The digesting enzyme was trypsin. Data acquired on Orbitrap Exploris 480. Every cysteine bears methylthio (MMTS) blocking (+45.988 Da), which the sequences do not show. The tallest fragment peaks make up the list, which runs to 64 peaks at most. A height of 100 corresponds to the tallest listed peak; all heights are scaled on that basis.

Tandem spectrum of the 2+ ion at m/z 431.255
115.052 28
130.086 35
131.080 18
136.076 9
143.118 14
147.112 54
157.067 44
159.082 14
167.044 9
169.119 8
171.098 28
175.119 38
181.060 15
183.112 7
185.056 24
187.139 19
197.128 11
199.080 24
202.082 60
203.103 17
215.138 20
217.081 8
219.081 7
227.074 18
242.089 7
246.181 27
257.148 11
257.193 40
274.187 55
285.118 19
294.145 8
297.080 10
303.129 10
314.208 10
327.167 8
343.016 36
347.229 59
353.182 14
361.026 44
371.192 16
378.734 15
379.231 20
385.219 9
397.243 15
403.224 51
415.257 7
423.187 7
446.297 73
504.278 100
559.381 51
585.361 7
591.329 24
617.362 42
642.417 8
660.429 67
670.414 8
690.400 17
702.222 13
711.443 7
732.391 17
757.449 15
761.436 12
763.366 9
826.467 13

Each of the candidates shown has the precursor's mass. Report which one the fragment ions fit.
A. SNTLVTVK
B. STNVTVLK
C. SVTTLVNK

It's A: SNTLVTVK.

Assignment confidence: 99%
Assigned peaks:
| m/z | ion |
|---|---|
| 130.086 | y1-NH3 |
| 147.112 | y1 |
| 185.056 | b2-NH3 |
| 202.082 | b2 |
| 215.138 | y4-NH3++ |
| 246.181 | y2 |
| 285.118 | b3-H2O |
| 303.129 | b3 |
| 314.208 | int TLV |
| 347.229 | y3 |
| 378.734 | y7-H2O++ |
| 379.231 | y7-NH3++ |
| 415.257 | int TLVT |
| 446.297 | y4 |
| 559.381 | y5 |
| 642.417 | y6-H2O |
| 660.429 | y6 |
| 757.449 | y7-NH3 |